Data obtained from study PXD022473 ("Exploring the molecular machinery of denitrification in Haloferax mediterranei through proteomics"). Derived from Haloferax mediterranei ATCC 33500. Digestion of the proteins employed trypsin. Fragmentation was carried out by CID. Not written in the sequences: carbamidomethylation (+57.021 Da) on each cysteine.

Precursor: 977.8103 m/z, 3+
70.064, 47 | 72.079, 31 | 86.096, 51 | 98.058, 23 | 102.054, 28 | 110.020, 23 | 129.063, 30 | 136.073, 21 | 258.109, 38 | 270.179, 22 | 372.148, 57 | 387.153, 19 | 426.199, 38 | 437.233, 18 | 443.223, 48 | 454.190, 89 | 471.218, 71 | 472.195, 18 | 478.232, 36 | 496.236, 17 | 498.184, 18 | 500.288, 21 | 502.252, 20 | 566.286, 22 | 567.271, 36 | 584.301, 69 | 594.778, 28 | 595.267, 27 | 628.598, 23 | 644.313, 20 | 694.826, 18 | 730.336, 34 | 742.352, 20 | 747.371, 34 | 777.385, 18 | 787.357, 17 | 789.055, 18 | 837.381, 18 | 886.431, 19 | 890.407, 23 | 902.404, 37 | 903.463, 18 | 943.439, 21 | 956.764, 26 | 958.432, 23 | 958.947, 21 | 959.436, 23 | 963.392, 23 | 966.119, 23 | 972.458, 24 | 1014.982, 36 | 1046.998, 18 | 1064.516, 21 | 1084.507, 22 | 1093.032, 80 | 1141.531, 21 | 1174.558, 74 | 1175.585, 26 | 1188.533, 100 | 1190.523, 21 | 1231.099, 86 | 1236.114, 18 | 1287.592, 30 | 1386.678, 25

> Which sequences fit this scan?
GAENVLYGVLLEDGDVVPNNSHFDTTR
Reliability: 99%

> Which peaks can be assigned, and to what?
imm. P	70.06
imm. V	72.08
imm. L/I	86.10
imm. E	102.05
b2	129.06
b3	258.11
internal GVL	270.18
b4	372.15
internal DGDV	387.15
a5	443.22
b5-NH3	454.19
b5	471.22
b6-H2O	566.29
b6-NH3	567.27
b6	584.30
y10 2+	594.78
y11 2+	644.31
b7-NH3	730.34
y13-H2O 2+	742.35
b7	747.37
b8-NH3	787.36
y15 2+	837.38
b9-NH3	886.43
b9	903.46
y17 2+	958.43
y8-H2O	959.44
y18 2+	1014.98
y19 2+	1064.52
y20-NH3 2+	1084.51
y20 2+	1093.03
y21 2+	1174.56
y10	1188.53
y22 2+	1231.10
y11	1287.59
y12	1386.68

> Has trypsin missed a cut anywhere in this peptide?
No missed cleavages.